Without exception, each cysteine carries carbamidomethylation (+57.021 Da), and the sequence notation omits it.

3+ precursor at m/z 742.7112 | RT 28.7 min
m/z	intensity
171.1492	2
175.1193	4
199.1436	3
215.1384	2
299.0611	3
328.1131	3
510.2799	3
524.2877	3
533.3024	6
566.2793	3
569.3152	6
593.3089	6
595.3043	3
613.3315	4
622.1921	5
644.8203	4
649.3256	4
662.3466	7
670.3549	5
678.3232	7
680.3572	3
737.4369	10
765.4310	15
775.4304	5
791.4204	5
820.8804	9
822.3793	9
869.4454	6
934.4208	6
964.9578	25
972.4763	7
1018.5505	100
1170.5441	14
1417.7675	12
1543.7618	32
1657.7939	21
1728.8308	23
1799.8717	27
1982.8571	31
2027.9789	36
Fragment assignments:
175.12  y1 +R
644.82  y11++
1543.76  y14 +GPT
1657.79  y15 +N
1728.83  y16 +A
1799.87  y17 +A
964.96  y18++ +E
2027.98  y19 +V
199.14  b2 +VV
820.88  y15-NH3++
171.15  a2
Peptide: VVVEAANGPTTPEGDMVLRDR (highly likely)
Molecular formula: C93H156N28O33S; Calculated mass: 2225.1110 Da; Precursor mass error: +0.3 ppm; Matched intensity: 39%; Bond coverage: 8 of 20; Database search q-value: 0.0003; Observed mass: 2225.112 Da
Looks chimeric with: ELDVDRLTGCDECETTGVR, 3+, precursor 742.33. Ions: y5 533.30, y6 662.35, y7 822.38, y17 1982.86

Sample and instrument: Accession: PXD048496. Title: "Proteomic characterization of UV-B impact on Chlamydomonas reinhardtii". The specimen is from Chlamydomonas reinhardtii. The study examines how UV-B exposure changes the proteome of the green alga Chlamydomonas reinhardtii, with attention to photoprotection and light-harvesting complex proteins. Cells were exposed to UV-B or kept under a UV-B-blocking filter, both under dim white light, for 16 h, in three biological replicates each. Conditions of this sample: material: cells, membrane-enriched pellet; treatment: UV-B; time: 16 h; medium: High Salt Medium. Peptides were generated by digestion with trypsin. The peptides were measured on Q Exactive HF.